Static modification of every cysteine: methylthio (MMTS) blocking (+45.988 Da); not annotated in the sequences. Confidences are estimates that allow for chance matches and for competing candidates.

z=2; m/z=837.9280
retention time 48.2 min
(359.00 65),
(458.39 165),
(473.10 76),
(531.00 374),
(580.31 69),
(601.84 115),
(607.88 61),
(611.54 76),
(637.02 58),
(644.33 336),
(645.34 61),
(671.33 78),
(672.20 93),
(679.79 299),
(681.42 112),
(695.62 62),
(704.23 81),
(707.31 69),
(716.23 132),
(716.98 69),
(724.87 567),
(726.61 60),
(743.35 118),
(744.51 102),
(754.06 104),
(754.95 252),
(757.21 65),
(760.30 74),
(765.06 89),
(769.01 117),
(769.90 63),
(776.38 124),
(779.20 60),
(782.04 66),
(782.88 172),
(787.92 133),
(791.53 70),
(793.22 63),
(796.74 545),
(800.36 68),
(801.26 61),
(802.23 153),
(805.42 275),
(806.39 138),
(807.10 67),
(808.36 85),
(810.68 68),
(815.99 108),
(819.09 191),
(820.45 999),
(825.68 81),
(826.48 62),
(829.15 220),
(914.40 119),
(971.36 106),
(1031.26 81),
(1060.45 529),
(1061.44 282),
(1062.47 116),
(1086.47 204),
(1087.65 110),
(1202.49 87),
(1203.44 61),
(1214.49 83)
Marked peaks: y6 644.33, y7 +V 743.35, y9 +GN 914.40, y10 +G 971.36, y11 +N(deam) 1086.47, y12 +Q 1214.49, y12²⁺ 607.88, y13²⁺ +M(ox) 681.42, y14²⁺ +S 724.87, b6 704.23, b10 1031.26, b8-H2O 800.36, a11 1060.45, y6 M+1 645.34, y11 M+1 1087.65
Assignment: IISM(ox)QN(deam)GGNVGEVLAR - very strong, 98%
Theoretical neutral mass: 1673.8407 Da
Mass error: +0.5 ppm
Explained intensity: 27%
Bond coverage: 8 of 15
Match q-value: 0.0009
Protein match: Probable arginine kinase ZC434.8 (ZC434.8, Q27535)
Residues: 234-249
Precursor neutral mass: 1673.841 Da
Residues whose order the peaks leave open: G8-N9, G11-R16

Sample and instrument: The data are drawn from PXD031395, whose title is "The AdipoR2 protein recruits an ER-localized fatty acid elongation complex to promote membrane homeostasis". Species listed for the study: Caenorhabditis elegans and Homo sapiens. Sample details: material: whole worms; genotype: HA::PAQR-2 (endogenous tag); extract: anti-HA immunoprecipitate; method: Orbitrap Fusion, CID ion trap. Protease for the digest: trypsin. The experiment used CID for fragmentation. Fragment masses are of low resolution, good to about 0.5 m/z.